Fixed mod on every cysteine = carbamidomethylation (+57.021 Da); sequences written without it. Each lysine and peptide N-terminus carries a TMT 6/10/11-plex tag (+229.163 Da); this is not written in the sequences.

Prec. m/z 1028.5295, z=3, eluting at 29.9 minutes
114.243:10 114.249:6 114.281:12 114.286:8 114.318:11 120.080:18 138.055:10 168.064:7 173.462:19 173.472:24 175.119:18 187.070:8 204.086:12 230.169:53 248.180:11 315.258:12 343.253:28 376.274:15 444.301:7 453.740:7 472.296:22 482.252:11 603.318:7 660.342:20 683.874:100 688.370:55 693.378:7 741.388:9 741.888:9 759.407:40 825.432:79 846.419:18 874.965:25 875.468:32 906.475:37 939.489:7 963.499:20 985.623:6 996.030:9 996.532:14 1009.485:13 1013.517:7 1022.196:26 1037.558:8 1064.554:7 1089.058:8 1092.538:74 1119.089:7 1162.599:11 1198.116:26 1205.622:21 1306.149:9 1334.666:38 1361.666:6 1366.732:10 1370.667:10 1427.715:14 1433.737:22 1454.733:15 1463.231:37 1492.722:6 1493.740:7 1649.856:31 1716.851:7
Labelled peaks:
175.119 → y1
603.318 → y5
660.342 → y6
846.419 → y7
1009.485 → y8
1366.732 → y9
683.874 → y9++
741.388 → y10++
1649.856 → y12
825.432 → y12++
874.965 → y13++
939.489 → y14++
996.030 → y15++
1089.058 → y17++
1162.599 → y18++
1198.116 → y19++
1306.149 → y21++
1370.667 → y22++
343.253 → b1
472.296 → b2
688.370 → b4
759.407 → b5
906.475 → b6
963.499 → b7
1092.538 → b8
1205.622 → b9
1334.666 → b10
1433.737 → b11
1716.851 → b14
1037.558 → b15++
1119.089 → b16++
1454.733 → b22++
1361.666 → y22-H2O++
315.258 → a1
444.301 → a2
1022.196 → parent-H2O+++
187.070 → internal-DA
120.080 → Imm-F
230.169 → cleaved tag
741.888 → y10++ M+1
875.468 → y13++ M+1
996.532 → y15++ M+1
Candidate peptides:
1. IETDAFGEIEVPADKYWGAQTQR as its M+1 isotope	almost certain
Modifications: only the fixed ones; Intensity explained: 80%; Bond coverage: 17 of 22; Taxon: Chaetomium thermophilum

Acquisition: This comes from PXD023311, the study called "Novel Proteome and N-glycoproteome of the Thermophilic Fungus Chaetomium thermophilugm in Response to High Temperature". This one is from Thermochaetoides thermophila. Sample details: strain: CGMCC 3.17990; material: mycelium; medium: CCM medium; time: 3 days growth; temperature: 30, 50 and 55 °C mixed in one TMT set; fraction: 17. Proteolysis was carried out with trypsin. The instrument in this experiment was Q Exactive Plus; ions were fragmented by HCD.